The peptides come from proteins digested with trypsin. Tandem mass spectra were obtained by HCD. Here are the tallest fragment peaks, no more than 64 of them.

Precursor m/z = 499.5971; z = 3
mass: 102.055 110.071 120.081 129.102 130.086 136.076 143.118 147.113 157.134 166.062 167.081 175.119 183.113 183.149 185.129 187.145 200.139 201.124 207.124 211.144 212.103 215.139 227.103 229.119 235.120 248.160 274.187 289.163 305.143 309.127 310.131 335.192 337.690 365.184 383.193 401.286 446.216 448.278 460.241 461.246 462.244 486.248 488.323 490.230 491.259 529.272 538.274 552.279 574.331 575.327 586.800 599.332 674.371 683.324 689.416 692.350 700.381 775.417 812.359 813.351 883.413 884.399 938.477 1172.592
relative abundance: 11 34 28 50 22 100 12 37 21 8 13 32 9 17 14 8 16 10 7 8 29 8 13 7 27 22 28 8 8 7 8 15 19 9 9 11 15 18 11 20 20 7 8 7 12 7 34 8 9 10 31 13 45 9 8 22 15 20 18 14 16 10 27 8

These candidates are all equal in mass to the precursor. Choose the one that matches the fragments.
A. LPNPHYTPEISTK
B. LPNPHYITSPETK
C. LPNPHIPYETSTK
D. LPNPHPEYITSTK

The peptide is LPNPHYTPEISTK (A). Counting the matched b and y ions gives 14 for A, 9 for B, 9 for C and 9 for D.

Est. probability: 99%
Peak labels:
m/z 102.055: E immonium
m/z 110.071: H immonium
m/z 129.102: y1-18
m/z 130.086: y1-17
m/z 136.076: Y immonium
m/z 147.113: y1
m/z 183.113: internal-IS-18
m/z 183.149: a2
m/z 201.124: internal-IS
m/z 207.124: internal-PH-28
m/z 211.144: b2
m/z 212.103: internal-PN
m/z 227.103: internal-PE
m/z 235.120: internal-PH
m/z 248.160: y2
m/z 289.163: y5^2+
m/z 335.192: y3
m/z 337.690: y6^2+
m/z 446.216: internal-PNPH
m/z 448.278: y4
m/z 529.272: y9-18^2+
m/z 538.274: y9^2+
m/z 586.800: y10^2+
m/z 674.371: y6
m/z 692.350: y12^2+
m/z 775.417: y7
m/z 938.477: y8
m/z 1172.592: y10